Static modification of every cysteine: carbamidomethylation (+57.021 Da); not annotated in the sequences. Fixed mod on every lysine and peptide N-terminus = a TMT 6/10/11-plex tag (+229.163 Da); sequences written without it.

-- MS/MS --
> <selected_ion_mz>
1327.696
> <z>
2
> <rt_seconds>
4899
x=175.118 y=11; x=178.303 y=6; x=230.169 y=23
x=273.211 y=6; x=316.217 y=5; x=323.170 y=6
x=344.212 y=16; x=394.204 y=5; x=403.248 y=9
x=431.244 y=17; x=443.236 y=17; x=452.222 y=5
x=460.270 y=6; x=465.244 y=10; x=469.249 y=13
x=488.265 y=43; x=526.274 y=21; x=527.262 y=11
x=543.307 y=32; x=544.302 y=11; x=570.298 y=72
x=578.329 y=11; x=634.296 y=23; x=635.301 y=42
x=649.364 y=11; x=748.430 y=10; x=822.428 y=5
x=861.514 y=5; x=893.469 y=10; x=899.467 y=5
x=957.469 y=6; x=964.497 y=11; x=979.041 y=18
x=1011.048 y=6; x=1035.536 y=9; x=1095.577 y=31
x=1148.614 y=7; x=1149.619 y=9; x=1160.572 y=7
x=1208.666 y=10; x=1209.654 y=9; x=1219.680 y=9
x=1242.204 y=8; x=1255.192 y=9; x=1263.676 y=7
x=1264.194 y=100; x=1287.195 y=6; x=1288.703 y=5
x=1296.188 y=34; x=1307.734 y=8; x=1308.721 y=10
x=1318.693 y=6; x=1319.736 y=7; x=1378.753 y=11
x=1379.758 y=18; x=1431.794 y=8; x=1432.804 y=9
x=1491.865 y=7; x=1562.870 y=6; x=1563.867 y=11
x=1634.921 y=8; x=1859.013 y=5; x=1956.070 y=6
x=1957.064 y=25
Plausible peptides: {"NSGM(+15.99)PPGAAAIAVLPVTLDTPM(+15.99)NR": "90%"}
Mods: oxidation on M4 and oxidation on M22; Formula: C111[13C]4H193N30[15N]O36S2; Monoisotopic mass: 2653.3770 Da; Share of listed intensity explained: 45%; Bond coverage: 7 of 23; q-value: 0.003; Observed mass: 2653.377 Da
Matched peaks: 570.30 -> y5-CH4SO; 488.27 -> b3; 635.30 -> b4; 1095.58 -> y10-CH4SO; 230.17 -> intact tag; 634.30 -> y5; 431.24 -> b2; 344.21 -> b1; 469.25 -> y4-CH4SO; 964.50 -> b9-CH4SO; 175.12 -> y1; 465.24 -> internal-PPGAAA; 893.47 -> b8-CH4SO; 1208.67 -> y11-CH4SO; 403.25 -> a2; 1035.54 -> b10-CH4SO; 1149.62 -> b11-CH4SO isotope; 1307.73 -> y12-CH4SO; 1148.61 -> b11-CH4SO; 460.27 -> a3; 323.17 -> internal-PPGA; 1318.69 -> precursor-H2O^2+; 957.47 -> b8; 822.43 -> b7-CH4SO; 316.22 -> a1

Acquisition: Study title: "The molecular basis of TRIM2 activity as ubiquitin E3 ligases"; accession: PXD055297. Species in the dataset: Homo sapiens and Mus musculus. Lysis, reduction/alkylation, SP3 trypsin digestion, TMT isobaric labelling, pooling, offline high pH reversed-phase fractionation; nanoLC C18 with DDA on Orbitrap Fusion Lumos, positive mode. Experimental condition: method: TMT isobaric labelling, high pH reversed-phase fractionation, nanoLC-MS/MS DDA; fraction: fraction 3. Peptides were produced with trypsin as the protease. The fragmentation method was HCD.